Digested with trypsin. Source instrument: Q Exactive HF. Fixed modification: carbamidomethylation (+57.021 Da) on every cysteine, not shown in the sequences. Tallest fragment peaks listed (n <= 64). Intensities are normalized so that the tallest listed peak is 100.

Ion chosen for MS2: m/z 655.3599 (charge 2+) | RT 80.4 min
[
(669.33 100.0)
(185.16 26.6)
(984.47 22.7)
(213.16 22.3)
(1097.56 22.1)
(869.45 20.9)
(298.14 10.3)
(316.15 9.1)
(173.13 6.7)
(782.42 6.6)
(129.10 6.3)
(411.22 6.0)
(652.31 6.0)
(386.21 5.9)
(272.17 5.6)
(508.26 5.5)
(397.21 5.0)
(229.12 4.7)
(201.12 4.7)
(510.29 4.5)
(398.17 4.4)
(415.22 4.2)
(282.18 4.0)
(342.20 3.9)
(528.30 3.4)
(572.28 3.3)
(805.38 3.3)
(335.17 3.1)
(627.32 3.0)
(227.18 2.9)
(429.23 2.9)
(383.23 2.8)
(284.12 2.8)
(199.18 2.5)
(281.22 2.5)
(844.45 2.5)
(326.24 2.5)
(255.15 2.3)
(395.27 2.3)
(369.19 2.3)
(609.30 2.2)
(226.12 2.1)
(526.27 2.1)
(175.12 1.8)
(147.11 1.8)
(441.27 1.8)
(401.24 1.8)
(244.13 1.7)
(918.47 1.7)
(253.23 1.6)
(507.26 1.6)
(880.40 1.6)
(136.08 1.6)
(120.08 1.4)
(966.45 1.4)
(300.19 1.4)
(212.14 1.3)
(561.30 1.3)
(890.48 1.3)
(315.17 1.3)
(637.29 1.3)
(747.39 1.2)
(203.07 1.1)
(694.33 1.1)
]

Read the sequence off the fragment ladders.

The precursor appears at m/z 655.3599 with charge 2+; its neutral mass is 1308.705 Da.

Starting from water plus a proton (19.018), the y series reads from the C-terminus:
y1 175.12: +156.10 = R
y2 272.17: +97.05 = P
y3 386.21: +114.04 = N
y ion 572.28: +186.07 = maybe W, or A + D, or E + G; order not shown
y ion 669.33: +97.05 = P
y ion 782.42: +113.09 = L/I
y ion 869.45: +87.03 = S
y ion 984.47: +115.02 = D
y ion 1097.56: +113.09 = L/I
MH+ exceeds the last y ion by 212.15, corresponding to maybe L/I + V; order not shown

b ladder (N-terminus first), start = proton (1.007):
b2 213.16: +212.15 = maybe L/I + V; order not shown
b3 326.24: +113.08 = L/I
b4 441.27: +115.03 = D
b5 528.30: +87.03 = S

Sequence with mass gaps: <212.15>LDSLP<186.07>NPR. L is written for L/I.

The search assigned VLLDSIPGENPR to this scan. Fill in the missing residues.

The gap of 212.15 is VL, calculated 212.152.
The gap of 186.07 is GE, calculated 186.064.
Calculated mass 1308.704 Da; observed 1308.705 Da.

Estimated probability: 0.99
Assignments: 173.13 is internal SI-CO; 175.12 is y1+; 185.16 is a2+; 199.18 is internal LL-CO; 201.12 is internal SI; 203.07 is internal DS; 213.16 is b2+; 227.18 is internal LL; 229.12 is internal LD; 255.15 is y2-NH3+; 272.17 is y2+; 284.12 is internal PGE; 298.14 is internal LDS-H2O; 316.15 is internal LDS; 326.24 is b3+; 335.17 is y6++; 342.20 is internal LLD; 369.19 is y3-NH3+; 386.21 is y3+; 397.21 is internal IPGE; 398.17 is internal PGEN; 429.23 is internal LLDS; 441.27 is b4+; 510.29 is b5-H2O+; 528.30 is b5+; 572.28 is y5+; 652.31 is y6-NH3+; 669.33 is y6+; 782.42 is y7+; 869.45 is y8+; 984.47 is y9+; 1097.56 is y10+
Probable co-eluting peptide: SRLDEFGLAEPSVTQQGK/3 at m/z 654.67, with 147.11 is y1+; 561.30 is y5+; 747.39 is y7+; 805.38 is b7+; 844.45 is y8+; 918.47 is b8+